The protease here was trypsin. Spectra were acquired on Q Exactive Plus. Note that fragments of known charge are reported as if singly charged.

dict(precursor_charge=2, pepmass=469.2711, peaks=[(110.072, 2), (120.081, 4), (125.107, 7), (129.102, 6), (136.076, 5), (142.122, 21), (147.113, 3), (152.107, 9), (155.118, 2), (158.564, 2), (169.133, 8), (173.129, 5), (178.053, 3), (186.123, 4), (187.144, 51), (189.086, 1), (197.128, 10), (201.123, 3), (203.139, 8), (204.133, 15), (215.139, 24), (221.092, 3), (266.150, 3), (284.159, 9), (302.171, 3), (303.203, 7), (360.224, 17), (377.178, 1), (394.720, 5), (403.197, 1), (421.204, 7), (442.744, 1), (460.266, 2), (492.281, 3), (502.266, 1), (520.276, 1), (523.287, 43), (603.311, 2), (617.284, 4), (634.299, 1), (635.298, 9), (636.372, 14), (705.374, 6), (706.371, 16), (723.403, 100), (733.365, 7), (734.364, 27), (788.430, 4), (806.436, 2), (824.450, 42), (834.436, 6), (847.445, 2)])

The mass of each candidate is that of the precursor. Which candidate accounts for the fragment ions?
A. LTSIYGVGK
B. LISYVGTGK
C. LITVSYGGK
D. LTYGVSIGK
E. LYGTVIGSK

LTSIYGVGK, option A. Compare the matched b and y ions: 10 for A, 3 for B, 3 for C, 5 for D and 2 for E.

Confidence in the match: 99%
Peaks accounted for:
- y1-18, 129.102
- immonium Y, 136.076
- y1, 147.113
- internal-SI-28, 173.129
- y2-18, 186.123
- a2, 187.144
- internal-TS, 189.086
- b2-18, 197.128
- internal-SI, 201.123
- y2, 204.133
- b2, 215.139
- internal-YG, 221.092
- b3-18, 284.159
- b3, 302.171
- y3, 303.203
- y4, 360.224
- parent-18^2, 460.266
- y5, 523.287
- y6, 636.372
- y7-17, 706.371
- y7, 723.403
- y8-18, 806.436
- y8, 824.450